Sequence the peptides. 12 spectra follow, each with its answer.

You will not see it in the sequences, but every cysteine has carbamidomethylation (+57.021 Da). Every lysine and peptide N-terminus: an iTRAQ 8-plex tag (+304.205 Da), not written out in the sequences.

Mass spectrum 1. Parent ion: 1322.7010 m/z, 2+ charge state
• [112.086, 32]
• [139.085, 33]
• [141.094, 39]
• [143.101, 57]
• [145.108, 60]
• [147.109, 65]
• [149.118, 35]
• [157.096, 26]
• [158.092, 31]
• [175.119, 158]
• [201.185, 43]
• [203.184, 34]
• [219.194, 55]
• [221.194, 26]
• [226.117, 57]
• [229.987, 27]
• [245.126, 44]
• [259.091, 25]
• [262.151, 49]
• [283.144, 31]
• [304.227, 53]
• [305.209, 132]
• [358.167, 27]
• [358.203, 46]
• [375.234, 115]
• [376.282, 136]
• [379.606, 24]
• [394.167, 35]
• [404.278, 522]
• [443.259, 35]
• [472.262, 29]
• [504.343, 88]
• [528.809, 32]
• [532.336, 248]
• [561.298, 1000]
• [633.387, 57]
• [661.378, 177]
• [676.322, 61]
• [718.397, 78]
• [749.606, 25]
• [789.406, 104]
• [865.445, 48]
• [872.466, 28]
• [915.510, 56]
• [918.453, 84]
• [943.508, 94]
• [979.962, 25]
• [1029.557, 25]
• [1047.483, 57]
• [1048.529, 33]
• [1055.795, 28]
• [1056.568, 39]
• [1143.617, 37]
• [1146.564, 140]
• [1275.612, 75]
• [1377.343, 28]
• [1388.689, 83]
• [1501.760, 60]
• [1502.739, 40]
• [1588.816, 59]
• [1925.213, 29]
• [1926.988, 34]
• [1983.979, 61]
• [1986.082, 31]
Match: VQEGPGALSLLEVEELDGELSR
Confidence in the match: 0.99
Mods: only the fixed ones
Peak assignments: 112.086 is Imm-R-NH3 | 158.092 is y1-NH3 | 175.119 is y1 | 226.117 is int. PGA | 245.126 is y2-NH3 | 259.091 is int. EE | 262.151 is y2 | 305.209 is intact tag | 358.203 is y3-NH3 | 375.234 is y3 | 376.282 is a1 | 404.278 is b1 | 504.343 is a2 | 532.336 is b2 | 561.298 is y5 | 633.387 is a3 | 661.378 is b3 | 676.322 is y6 | 718.397 is b4 | 789.406 is y7 | 872.466 is b6 | 915.510 is a7 | 918.453 is y8 | 943.508 is b7 | 1047.483 is y9 | 1048.529 is y20-NH3²⁺ | 1143.617 is b9 | 1146.564 is y10 | 1275.612 is y11 | 1388.689 is y12 | 1501.760 is y13 | 1588.816 is y14 | 1926.988 is y18 | 1983.979 is y19

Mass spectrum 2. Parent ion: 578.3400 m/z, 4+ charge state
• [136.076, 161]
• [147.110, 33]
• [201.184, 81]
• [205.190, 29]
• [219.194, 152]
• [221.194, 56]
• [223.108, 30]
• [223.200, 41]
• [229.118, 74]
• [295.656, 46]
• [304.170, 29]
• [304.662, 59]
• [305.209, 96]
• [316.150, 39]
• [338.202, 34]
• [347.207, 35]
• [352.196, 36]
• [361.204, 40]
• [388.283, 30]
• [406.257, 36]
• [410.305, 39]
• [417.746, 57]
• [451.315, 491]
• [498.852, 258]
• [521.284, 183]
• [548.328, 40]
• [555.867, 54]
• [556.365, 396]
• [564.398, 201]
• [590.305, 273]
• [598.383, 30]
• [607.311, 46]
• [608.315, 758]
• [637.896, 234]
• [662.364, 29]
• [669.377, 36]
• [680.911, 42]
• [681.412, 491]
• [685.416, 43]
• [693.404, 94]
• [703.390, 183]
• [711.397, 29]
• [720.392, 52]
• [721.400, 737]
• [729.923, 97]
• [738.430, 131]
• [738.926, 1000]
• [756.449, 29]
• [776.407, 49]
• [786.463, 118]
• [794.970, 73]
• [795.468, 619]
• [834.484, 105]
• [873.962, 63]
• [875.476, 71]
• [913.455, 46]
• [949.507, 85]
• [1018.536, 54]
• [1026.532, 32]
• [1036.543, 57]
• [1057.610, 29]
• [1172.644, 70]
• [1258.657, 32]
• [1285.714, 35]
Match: TDSILDSYDKIK
Confidence in the match: 0.99
Mods: only the fixed ones
Peak assignments: 136.076 is Imm-Y | 229.118 is int. LD | 305.209 is intact tag | 316.150 is int. DSI | 406.257 is b1 | 451.315 is y1 | 498.852 is y3²⁺ | 521.284 is b2 | 548.328 is int. DK | 556.365 is y4²⁺ | 564.398 is y2 | 590.305 is b3-H2O | 608.315 is b3 | 637.896 is y5²⁺ | 681.412 is y6²⁺ | 693.404 is a4 | 703.390 is b4-H2O | 711.397 is int. YDK | 721.400 is b4 | 729.923 is y7-H2O²⁺ | 738.926 is y7²⁺ | 786.463 is y8-H2O²⁺ | 795.468 is y8²⁺ | 834.484 is b5 | 873.962 is b10²⁺ | 949.507 is b6 | 1018.536 is b7-H2O | 1036.543 is b7

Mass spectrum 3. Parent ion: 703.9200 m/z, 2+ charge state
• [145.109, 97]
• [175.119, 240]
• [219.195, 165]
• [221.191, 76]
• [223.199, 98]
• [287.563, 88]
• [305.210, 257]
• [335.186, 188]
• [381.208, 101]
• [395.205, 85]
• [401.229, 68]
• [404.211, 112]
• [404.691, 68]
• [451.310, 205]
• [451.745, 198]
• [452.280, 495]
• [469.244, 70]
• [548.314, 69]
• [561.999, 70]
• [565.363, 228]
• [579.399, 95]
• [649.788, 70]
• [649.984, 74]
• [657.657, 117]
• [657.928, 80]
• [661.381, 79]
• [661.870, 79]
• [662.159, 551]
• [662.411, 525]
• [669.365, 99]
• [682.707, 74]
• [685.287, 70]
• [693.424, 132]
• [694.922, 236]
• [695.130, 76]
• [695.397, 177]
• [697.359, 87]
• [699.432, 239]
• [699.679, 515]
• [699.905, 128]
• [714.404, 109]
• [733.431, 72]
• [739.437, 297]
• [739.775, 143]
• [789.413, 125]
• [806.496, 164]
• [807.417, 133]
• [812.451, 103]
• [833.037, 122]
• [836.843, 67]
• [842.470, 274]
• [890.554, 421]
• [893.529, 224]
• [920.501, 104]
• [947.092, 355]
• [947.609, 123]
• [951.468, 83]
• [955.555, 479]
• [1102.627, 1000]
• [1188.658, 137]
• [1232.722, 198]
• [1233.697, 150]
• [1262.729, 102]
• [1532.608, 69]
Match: FLQLSPLER
Confidence in the match: 0.99
Mods: only the fixed ones
Peak assignments: 175.119 is y1 | 305.210 is intact tag | 452.280 is b1 | 565.363 is b2 | 693.424 is b3 | 694.922 is p-H2O²⁺ | 695.397 is p-NH3²⁺ | 714.404 is y6 | 806.496 is b4 | 842.470 is y7 | 893.529 is b5 | 955.555 is y8 | 1232.722 is b8

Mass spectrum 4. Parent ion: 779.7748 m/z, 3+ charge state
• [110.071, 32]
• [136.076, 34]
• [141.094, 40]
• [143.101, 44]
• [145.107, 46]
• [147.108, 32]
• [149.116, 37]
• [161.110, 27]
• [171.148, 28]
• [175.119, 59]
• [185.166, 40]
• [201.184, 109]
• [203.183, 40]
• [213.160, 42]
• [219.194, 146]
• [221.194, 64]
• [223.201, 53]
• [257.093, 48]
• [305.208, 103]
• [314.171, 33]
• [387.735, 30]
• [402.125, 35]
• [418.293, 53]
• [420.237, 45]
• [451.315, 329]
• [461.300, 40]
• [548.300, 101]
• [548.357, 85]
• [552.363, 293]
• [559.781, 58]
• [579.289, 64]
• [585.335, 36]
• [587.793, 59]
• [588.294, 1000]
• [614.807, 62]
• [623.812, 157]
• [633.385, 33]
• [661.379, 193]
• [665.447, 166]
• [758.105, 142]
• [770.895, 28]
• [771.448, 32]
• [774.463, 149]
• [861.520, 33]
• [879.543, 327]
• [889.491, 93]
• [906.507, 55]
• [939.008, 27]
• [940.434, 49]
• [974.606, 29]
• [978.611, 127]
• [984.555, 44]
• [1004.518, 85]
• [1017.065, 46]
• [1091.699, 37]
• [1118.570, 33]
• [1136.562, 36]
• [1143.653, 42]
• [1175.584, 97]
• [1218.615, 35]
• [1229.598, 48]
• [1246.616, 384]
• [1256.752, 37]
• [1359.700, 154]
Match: DQILDDNGALVVDLTK
Confidence in the match: 0.99
Mods: only the fixed ones
Peak assignments: 185.166 is int. LV-CO | 213.160 is int. LV | 314.171 is int. VVD | 402.125 is int. DDNG | 420.237 is b1 | 451.315 is y1 | 548.300 is b2 | 552.363 is y2 | 633.385 is a3 | 661.379 is b3 | 665.447 is y3 | 774.463 is b4 | 879.543 is y5 | 889.491 is b5 | 978.611 is y6 | 1004.518 is b6 | 1091.699 is y7 | 1175.584 is b8 | 1218.615 is a9 | 1229.598 is b9-NH3 | 1246.616 is b9 | 1359.700 is b10

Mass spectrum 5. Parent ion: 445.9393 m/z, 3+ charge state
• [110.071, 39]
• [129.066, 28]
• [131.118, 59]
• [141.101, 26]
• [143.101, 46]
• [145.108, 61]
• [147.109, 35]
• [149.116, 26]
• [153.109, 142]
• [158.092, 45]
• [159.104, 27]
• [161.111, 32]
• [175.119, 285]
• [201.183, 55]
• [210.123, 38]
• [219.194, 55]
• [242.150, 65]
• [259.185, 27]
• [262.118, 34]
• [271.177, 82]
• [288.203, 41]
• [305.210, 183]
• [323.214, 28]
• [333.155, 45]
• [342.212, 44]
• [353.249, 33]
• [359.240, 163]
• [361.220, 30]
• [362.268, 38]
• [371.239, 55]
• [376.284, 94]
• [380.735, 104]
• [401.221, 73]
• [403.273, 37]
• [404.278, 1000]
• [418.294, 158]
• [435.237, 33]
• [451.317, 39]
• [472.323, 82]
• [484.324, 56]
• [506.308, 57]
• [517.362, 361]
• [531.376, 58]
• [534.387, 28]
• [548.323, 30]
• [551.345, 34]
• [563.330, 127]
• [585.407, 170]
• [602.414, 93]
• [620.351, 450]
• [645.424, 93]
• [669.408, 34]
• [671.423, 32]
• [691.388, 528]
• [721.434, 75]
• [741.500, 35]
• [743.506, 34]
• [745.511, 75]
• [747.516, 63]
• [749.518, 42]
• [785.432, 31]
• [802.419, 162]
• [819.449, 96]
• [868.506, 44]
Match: VLQAGGFALR
Confidence in the match: 0.99
Mods: only the fixed ones
Peak assignments: 129.066 is int. AG | 158.092 is y1-NH3 | 175.119 is y1 | 242.150 is int. LQ | 262.118 is int. GGF | 271.177 is y2-NH3 | 288.203 is y2 | 305.210 is intact tag | 333.155 is int. AGGF | 342.212 is y3-NH3 | 359.240 is y3 | 376.284 is a1 | 404.278 is b1 | 506.308 is y4 | 517.362 is b2 | 563.330 is y5 | 620.351 is y6 | 645.424 is b3 | 691.388 is y7 | 802.419 is y8-NH3 | 819.449 is y8

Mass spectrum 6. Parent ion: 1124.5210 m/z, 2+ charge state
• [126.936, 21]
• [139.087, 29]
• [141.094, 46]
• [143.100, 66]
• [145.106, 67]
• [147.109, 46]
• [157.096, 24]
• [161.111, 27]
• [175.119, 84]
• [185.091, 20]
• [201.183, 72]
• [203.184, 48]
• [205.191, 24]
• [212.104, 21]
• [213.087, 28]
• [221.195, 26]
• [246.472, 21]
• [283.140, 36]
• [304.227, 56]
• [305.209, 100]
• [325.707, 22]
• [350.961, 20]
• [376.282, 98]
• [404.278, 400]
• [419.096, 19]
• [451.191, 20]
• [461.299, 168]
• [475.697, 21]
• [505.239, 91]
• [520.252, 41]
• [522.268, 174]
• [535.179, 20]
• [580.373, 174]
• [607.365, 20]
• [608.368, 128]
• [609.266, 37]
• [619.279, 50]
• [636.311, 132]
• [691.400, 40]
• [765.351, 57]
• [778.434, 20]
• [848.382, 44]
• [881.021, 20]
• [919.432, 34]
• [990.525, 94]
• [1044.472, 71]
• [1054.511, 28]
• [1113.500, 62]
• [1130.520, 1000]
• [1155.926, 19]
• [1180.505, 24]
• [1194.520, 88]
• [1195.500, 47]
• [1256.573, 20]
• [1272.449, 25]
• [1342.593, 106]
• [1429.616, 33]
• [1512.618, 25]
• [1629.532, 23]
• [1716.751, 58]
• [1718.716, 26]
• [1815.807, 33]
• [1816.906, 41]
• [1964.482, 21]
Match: VGFM(ox)SPDPNAM(ox)ENPSYR
Confidence in the match: 0.99
Mods: oxidation on M4 and oxidation on M11
Peak assignments: 175.119 is y1 | 283.140 is int. PNA | 376.282 is a1 | 404.278 is b1 | 461.299 is b2 | 505.239 is y4-NH3 | 522.268 is y4 | 580.373 is a3 | 608.368 is b3 | 619.279 is y5-NH3 | 636.311 is y5 | 765.351 is y6 | 778.434 is b5-CH4SO | 848.382 is y7-CH4SO | 1054.511 is b7 | 1130.520 is y10-CH4SO | 1194.520 is y10 | 1342.593 is y12-CH4SO

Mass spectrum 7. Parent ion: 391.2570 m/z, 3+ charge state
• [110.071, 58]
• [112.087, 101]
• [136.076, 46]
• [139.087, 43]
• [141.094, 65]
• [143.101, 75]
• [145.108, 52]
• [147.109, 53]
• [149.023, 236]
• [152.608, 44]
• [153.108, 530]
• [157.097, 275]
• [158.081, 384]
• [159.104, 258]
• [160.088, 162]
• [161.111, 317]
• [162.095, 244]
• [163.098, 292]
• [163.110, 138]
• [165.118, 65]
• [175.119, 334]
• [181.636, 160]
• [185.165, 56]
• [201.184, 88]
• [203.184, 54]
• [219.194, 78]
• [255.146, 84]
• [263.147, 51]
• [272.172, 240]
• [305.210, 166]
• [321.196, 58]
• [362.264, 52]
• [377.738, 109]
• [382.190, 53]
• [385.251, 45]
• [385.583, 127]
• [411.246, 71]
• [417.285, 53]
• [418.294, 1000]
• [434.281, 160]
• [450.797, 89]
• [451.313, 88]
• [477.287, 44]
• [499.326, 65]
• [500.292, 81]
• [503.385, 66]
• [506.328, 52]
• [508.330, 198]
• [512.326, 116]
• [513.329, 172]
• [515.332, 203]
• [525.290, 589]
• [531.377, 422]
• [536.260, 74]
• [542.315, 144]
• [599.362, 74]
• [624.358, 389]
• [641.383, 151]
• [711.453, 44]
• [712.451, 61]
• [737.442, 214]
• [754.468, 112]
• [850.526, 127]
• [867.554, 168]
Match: LLVNRPR
Confidence in the match: 0.98
Mods: only the fixed ones
Peak assignments: 112.087 is Imm-R-NH3 | 175.119 is y1 | 255.146 is y2-NH3 | 263.147 is y4-NH3²⁺ | 272.172 is y2 | 305.210 is intact tag | 321.196 is y5²⁺ | 377.738 is y6²⁺ | 385.251 is p-H2O³⁺ | 385.583 is p-NH3³⁺ | 411.246 is y3-NH3 | 418.294 is b1 | 450.797 is b5²⁺ | 499.326 is b6²⁺ | 503.385 is a2 | 525.290 is y4-NH3 | 531.377 is b2 | 542.315 is y4 | 624.358 is y5-NH3 | 641.383 is y5 | 737.442 is y6-NH3 | 754.468 is y6

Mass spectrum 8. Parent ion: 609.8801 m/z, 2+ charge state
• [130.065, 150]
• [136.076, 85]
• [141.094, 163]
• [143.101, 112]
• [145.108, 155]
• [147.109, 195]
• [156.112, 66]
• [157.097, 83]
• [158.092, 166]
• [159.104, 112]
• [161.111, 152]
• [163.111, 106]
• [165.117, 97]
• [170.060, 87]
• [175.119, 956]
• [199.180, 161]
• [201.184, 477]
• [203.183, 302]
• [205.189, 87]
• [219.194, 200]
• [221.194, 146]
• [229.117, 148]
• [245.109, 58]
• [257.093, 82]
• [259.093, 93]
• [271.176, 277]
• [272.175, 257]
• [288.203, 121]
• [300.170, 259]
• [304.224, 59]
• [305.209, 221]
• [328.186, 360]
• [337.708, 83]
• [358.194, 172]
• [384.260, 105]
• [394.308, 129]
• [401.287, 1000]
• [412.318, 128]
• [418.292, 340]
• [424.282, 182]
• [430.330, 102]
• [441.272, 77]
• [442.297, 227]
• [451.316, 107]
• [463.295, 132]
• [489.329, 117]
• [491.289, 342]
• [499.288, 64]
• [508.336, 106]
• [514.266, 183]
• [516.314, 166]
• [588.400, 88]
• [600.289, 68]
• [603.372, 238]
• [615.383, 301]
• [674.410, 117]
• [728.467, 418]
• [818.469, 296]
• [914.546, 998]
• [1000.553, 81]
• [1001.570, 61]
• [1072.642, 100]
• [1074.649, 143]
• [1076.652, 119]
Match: WIVDLIR
Confidence in the match: 0.99
Mods: only the fixed ones
Peak assignments: 158.092 is y1-NH3 | 175.119 is y1 | 271.176 is y2-NH3 | 288.203 is y2 | 328.186 is int. IVD | 384.260 is y3-NH3 | 401.287 is y3 | 441.272 is int. IVDL | 463.295 is a1 | 491.289 is b1 | 499.288 is y4-NH3 | 516.314 is y4 | 615.383 is y5 | 728.467 is y6 | 818.469 is b4

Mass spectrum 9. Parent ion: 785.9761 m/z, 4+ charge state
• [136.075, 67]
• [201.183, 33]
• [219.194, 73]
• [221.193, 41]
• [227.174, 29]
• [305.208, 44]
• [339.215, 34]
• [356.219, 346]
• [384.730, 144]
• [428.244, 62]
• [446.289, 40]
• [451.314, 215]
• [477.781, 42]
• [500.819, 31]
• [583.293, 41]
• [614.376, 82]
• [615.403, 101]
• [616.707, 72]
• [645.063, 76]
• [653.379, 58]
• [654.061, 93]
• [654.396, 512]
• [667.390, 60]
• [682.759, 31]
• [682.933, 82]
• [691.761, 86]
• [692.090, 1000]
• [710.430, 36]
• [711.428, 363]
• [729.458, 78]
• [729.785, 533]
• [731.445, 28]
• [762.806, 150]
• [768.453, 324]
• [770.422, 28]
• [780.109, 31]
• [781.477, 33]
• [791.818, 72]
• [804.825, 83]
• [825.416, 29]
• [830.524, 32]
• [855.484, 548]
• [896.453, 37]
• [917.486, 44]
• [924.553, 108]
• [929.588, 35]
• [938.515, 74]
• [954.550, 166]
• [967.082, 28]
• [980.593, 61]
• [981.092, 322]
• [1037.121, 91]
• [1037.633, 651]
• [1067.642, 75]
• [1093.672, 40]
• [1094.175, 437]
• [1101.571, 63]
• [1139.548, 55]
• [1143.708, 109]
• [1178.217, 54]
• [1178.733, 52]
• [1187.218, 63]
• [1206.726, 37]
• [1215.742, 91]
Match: RVVCLKPLESGLLLVSGPYK
Confidence in the match: 0.99
Mods: only the fixed ones
Peak assignments: 136.075 is Imm-Y | 227.174 is int. LL | 356.219 is y3²⁺ | 384.730 is y4²⁺ | 428.244 is y5²⁺ | 451.314 is y1 | 477.781 is y6²⁺ | 614.376 is y2 | 616.707 is b11³⁺ | 654.396 is b12³⁺ | 682.933 is b6²⁺ | 692.090 is b13³⁺ | 710.430 is y11-H2O²⁺ | 711.428 is y3 | 729.785 is b14³⁺ | 762.806 is b15³⁺ | 768.453 is y4 | 781.477 is p-H2O⁴⁺ | 791.818 is b16³⁺ | 855.484 is y5 | 924.553 is b11²⁺ | 954.550 is y6 | 981.092 is b12²⁺ | 1037.633 is b13²⁺ | 1067.642 is y7 | 1094.175 is b14²⁺ | 1143.708 is b15²⁺ | 1178.217 is b16-H2O²⁺ | 1187.218 is b16²⁺ | 1206.726 is b17-H2O²⁺ | 1215.742 is b17²⁺

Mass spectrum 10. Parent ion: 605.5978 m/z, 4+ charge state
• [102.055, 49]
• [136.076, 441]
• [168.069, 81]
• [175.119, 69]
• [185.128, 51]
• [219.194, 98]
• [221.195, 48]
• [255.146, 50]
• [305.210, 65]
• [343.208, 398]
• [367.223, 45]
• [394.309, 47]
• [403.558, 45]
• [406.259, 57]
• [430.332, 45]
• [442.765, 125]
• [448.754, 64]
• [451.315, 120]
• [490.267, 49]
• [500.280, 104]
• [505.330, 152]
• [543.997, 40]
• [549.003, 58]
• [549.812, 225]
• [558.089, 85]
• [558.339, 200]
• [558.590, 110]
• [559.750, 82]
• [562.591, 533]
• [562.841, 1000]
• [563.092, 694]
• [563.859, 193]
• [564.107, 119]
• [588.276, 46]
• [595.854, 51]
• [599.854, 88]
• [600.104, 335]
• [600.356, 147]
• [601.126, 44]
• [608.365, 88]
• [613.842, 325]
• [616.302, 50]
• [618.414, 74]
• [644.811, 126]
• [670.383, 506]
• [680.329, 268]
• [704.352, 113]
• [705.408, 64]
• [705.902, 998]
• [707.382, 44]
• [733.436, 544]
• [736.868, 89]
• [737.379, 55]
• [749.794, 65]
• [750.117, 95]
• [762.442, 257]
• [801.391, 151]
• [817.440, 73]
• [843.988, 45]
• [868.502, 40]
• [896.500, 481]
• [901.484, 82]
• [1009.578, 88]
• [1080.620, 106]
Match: TVLDYIALQVDYNKR
Confidence in the match: 0.99
Mods: only the fixed ones
Peak assignments: 136.076 is Imm-Y | 175.119 is y1 | 185.128 is int. IA | 305.210 is intact tag | 406.259 is b1 | 442.765 is y4²⁺ | 500.280 is y5²⁺ | 505.330 is b2 | 549.812 is y6²⁺ | 613.842 is y7²⁺ | 618.414 is b3 | 670.383 is y8²⁺ | 705.902 is y9²⁺ | 733.436 is b4 | 762.442 is y10²⁺ | 868.502 is a5 | 896.500 is b5 | 901.484 is y12²⁺ | 1009.578 is b6 | 1080.620 is b7

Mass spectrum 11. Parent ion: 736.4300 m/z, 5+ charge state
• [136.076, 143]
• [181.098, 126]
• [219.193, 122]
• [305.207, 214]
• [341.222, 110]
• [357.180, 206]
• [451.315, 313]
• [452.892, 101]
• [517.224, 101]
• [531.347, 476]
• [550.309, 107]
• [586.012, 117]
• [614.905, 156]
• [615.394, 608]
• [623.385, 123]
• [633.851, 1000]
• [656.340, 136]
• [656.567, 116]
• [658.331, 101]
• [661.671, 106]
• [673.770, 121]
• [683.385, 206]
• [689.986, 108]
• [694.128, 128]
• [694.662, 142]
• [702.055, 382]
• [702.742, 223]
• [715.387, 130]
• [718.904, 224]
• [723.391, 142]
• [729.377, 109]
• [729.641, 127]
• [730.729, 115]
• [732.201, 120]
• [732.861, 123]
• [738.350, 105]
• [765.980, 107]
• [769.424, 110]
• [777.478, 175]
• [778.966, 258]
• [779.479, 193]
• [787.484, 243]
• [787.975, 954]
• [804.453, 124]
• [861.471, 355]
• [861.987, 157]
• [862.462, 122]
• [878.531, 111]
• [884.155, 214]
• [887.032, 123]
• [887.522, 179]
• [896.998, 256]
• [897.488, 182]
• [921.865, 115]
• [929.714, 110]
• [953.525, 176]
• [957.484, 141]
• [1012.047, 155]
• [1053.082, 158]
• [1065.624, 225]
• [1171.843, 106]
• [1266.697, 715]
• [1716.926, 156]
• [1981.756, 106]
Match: AGKPVPAPFTPTLADGLAVPIVGAHAFEVAR
Confidence in the match: 0.90
Mods: only the fixed ones
Peak assignments: 531.347 is b5²⁺ | 615.394 is b7²⁺ | 633.851 is y12²⁺ | 683.385 is y13²⁺ | 702.055 is y21³⁺ | 718.904 is y14²⁺ | 778.966 is b10-H2O²⁺ | 787.975 is b10²⁺ | 861.471 is y17²⁺ | 887.032 is b12²⁺ | 896.998 is y18²⁺ | 953.525 is y19²⁺ | 957.484 is y9 | 1266.697 is y12

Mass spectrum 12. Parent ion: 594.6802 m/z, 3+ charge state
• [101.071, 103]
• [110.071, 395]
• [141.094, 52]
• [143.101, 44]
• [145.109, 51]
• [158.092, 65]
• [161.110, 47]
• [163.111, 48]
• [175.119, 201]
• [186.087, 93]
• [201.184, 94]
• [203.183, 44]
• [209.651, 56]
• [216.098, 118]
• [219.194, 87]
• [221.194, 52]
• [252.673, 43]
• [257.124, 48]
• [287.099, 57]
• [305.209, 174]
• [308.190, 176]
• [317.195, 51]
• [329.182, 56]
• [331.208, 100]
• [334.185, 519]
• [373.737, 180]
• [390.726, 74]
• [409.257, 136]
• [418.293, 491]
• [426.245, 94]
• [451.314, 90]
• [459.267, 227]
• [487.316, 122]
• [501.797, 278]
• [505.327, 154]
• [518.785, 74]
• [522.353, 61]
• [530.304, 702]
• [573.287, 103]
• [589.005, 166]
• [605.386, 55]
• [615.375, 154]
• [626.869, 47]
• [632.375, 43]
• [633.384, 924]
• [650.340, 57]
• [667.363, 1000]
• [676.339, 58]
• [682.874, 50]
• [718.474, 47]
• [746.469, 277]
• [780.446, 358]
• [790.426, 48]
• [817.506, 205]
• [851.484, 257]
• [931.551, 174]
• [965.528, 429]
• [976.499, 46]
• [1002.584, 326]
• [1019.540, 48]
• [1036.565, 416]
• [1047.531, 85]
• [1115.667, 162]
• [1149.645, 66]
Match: ISQIANALHAQGVR
Confidence in the match: 0.99
Mods: only the fixed ones
Peak assignments: 101.071 is Imm-Q | 110.071 is Imm-H | 158.092 is y1-NH3 | 175.119 is y1 | 186.087 is int. AN | 216.098 is int. SQ | 257.124 is int. ANA | 329.182 is int. SQI | 331.208 is y3 | 334.185 is y6²⁺ | 390.726 is y7²⁺ | 418.293 is b1 | 426.245 is y8²⁺ | 459.267 is y4 | 487.316 is b2-H2O | 505.327 is b2 | 518.785 is y10²⁺ | 530.304 is y5 | 589.005 is p-NH3³⁺ | 605.386 is a3 | 615.375 is b3-H2O | 626.869 is b9²⁺ | 633.384 is b3 | 650.340 is y6-NH3 | 667.363 is y6 | 682.874 is y13²⁺ | 718.474 is a4 | 746.469 is b4 | 780.446 is y7 | 817.506 is b5 | 851.484 is y8 | 931.551 is b6 | 965.528 is y9 | 1002.584 is b7 | 1019.540 is y10-NH3 | 1036.565 is y10 | 1115.667 is b8 | 1149.645 is y11

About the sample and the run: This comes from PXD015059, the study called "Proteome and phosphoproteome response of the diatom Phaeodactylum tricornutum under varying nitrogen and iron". Species of origin: Phaeodactylum tricornutum. The protease used was trypsin. Analysis was carried out on LTQ Orbitrap Velos.